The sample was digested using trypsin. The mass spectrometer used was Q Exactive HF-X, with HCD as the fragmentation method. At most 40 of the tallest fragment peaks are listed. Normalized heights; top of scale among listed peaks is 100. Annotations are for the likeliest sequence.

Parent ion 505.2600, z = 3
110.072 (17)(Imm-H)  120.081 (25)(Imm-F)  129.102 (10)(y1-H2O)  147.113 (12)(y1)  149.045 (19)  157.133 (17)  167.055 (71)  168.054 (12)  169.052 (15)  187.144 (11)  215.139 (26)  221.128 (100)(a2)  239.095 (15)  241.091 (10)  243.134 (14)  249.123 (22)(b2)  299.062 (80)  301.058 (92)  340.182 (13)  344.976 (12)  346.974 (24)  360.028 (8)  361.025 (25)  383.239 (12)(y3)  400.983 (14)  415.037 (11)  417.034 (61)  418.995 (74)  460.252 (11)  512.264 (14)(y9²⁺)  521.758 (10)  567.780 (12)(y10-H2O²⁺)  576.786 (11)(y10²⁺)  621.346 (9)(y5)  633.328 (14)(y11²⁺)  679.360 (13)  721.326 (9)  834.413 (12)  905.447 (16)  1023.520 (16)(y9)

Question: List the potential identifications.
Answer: TFLESDSLTHHVK - 99%

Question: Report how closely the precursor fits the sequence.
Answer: The calculated m/z equals 505.2597; accordingly, the error equals +0.6 ppm.

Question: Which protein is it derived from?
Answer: Membrane coat complex Retromer, subunit VPS5/SNX1, Sorting nexins, and related PX domain-containing proteins (A0A0F7SHN5), residues 690 to 702; it is shared, with other genes numbering 1.

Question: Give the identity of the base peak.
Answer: The ion a2 accounts for m/z 221.128: the first 2 residues (TF), charge 1+, minus CO.

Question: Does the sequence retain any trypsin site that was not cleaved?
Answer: None.